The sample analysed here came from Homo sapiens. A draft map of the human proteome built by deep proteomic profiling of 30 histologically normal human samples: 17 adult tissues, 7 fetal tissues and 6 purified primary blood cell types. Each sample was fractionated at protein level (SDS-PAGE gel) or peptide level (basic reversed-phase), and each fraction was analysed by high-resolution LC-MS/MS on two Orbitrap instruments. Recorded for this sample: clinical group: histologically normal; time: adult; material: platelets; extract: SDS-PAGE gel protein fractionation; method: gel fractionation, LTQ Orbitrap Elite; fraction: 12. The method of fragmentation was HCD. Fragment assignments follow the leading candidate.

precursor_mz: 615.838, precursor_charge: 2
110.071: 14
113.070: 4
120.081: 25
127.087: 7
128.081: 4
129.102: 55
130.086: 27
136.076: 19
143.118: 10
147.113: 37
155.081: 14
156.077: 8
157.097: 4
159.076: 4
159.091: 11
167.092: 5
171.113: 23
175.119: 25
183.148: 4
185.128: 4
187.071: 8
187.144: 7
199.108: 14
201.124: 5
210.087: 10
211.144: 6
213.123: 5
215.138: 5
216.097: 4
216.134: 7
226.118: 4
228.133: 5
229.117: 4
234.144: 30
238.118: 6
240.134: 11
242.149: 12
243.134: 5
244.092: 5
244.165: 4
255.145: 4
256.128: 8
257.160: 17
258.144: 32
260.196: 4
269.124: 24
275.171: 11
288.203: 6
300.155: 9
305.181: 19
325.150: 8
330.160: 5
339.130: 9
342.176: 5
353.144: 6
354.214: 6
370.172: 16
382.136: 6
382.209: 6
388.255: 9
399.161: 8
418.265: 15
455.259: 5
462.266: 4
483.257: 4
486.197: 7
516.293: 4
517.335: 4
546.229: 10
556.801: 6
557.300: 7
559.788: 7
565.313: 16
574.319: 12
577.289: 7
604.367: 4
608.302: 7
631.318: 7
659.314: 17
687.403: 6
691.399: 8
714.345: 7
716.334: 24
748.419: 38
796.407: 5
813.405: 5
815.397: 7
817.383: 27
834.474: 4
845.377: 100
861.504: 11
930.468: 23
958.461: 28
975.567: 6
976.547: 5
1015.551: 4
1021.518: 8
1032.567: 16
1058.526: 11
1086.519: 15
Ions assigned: 129.102 is y(1)-H2O, 130.086 is y(1)-NH3, 147.113 is y(1), 171.113 is a(2), 199.108 is b(2), 216.134 is y(2)-H2O, 228.133 is a(3), 234.144 is y(2), 238.118 is b(3)-H2O, 240.134 is internal LGS-H2O, 256.128 is b(3), 258.144 is internal LGS, 269.124 is internal PGN, 305.181 is y(3), 342.176 is a(4), 353.144 is b(4)-NH3, 370.172 is b(4), 382.209 is internal PGNL, 418.265 is y(4), 455.259 is a(5), 483.257 is b(5), 517.335 is y(5), 556.801 is y(12)-NH3^2, 557.300 is y(12)-NH3^2 isotope, 565.313 is y(12)^2, 604.367 is y(6), 691.399 is y(7), 714.345 is b(8), 748.419 is y(8), 813.405 is b(9), 861.504 is y(9), 1032.567 is y(11)
Best hit: TPGNLGSSVLASK
Probability correct: 99%
Modifications: none | Molecular formula: C52H91N15O19 | Intensity explained: 40% | Bonds covered: 12 of 12 | From protein: Phosphatidylinositol 5-phosphate 4-kinase type-2 alpha (PIP4K2A, P48426) | Residues: 3-15 | Taxon: Homo sapiens | Measured neutral mass: 1229.661 Da | Residues whose order the peaks leave open: none